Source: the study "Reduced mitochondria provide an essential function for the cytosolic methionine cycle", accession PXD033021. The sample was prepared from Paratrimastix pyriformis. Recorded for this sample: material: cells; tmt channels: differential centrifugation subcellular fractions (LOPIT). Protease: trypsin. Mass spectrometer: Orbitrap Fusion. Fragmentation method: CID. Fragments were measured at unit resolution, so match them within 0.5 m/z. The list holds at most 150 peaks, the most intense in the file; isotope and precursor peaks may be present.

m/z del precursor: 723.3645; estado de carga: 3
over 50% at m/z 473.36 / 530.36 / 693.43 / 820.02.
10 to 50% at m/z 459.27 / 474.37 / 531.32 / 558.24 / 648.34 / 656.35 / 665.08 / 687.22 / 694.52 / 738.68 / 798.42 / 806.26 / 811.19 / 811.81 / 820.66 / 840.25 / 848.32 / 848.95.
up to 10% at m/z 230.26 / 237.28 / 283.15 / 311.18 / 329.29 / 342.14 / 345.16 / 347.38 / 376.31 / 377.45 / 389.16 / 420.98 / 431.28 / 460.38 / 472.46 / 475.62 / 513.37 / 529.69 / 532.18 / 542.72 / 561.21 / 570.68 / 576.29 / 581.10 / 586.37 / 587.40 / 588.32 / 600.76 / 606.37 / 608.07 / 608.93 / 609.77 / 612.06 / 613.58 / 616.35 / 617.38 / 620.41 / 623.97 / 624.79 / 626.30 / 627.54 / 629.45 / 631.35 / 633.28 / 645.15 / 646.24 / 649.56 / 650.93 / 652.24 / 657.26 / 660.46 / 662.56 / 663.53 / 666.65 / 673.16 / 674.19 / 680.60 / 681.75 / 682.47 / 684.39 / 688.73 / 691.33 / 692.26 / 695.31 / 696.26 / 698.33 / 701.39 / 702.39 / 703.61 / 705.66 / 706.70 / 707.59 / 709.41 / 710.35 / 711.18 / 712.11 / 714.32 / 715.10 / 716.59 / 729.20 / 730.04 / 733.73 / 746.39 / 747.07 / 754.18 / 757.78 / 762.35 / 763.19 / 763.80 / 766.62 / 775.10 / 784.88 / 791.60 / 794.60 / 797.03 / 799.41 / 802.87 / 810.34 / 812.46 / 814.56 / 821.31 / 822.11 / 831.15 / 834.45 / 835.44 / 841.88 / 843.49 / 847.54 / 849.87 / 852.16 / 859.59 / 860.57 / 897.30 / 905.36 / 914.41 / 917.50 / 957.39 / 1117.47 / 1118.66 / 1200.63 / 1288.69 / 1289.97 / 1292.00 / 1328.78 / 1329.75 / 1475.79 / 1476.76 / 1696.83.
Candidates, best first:
- FGHPYQINAGDGAFYGPK(tmt) (very high, 99%)
Modified residues: a TMT 6/10/11-plex tag on K18 | Intensity explained: 47% | Backbone bonds with an ion: 9 of 17 | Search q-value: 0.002 | Taxon: Paratrimastix pyriformis | Neutral mass: 2167.072 Da | Order taken from the database: F1-H3, P4-I7, N8-D11
Peak labels: y1+ 376.31; y2+ 473.36; y3+ 530.36; y4+ 693.43; y5+ 840.25; y5++ 420.98; y11++ 663.53; b3+ 342.14; b7+ 843.49; b11+ 1200.63; b11++ 600.76; b12++ 629.45; b13+ 1328.78; b13++ 665.08; b14+ 1475.79; b14++ 738.68; b15++ 820.02; b16++ 848.32; y3-NH3+ 513.37; y1+ isotope 377.45; y2+ isotope 474.37; y3+ isotope 531.32; y4+ isotope 694.52